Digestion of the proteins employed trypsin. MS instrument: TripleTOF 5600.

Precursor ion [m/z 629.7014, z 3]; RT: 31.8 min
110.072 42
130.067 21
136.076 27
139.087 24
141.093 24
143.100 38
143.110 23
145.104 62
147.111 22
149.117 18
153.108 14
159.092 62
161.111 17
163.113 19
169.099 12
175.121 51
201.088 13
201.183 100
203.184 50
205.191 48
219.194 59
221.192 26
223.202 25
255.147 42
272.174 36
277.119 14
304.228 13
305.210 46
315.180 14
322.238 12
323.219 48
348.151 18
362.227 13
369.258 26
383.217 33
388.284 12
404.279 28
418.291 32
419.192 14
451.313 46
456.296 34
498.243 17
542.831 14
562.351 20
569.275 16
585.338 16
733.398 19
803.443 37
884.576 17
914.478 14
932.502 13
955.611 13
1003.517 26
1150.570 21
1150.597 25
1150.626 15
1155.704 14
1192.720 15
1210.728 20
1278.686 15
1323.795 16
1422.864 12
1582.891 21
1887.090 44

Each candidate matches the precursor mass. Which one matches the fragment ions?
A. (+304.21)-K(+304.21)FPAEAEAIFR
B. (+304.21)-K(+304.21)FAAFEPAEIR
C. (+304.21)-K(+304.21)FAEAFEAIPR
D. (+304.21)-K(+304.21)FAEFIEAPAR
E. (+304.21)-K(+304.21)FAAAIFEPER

C, i.e. (+304.21)-K(+304.21)FAEAFEAIPR.

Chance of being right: 0.99
Peaks accounted for: y1 (175.121), y2-NH3 (255.147), y2 (272.174), b1^2 (369.258), internal FAEA (419.192), y4 (456.296), b4^2 (542.831), y5 (585.338), y7 (803.443), b2 (884.576), y8-H2O (914.478), y8 (932.502), b3 (955.611), y9 (1003.517), y10 (1150.597), b5 (1155.704)